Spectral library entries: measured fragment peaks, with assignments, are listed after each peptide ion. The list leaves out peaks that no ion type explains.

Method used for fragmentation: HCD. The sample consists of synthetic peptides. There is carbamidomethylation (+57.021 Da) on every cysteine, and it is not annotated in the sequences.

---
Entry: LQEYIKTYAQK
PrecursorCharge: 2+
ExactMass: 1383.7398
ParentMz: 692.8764
x: [129.101, 147.113, 225.123, 242.150, 275.170, 346.207, 371.191, 506.259, 509.273, 534.254, 572.305, 610.317, 619.343, 627.333, 627.823, 636.336, 647.339, 684.370, 738.413, 851.493, 876.480, 1014.558, 1039.542, 1110.575, 1143.603, 1238.642]
abundance: [17, 30, 12, 86, 12, 14, 46, 10, 9, 31, 53, 28, 7, 9, 16, 37, 21, 57, 47, 25, 7, 45, 8, 13, 100, 22]
assignment: ["y1-H2O", "y1", "b2-NH3", "b2", "y2", "y3", "b3", "a4", "y4", "b4", "y9^2", "y5", "a5", "y10-H2O^2", "y10-NH3^2", "y10^2", "b5", "parent-NH3^2", "y6", "y7", "b7", "y8", "b8", "b9", "y9", "b10"]
Match probability: 99%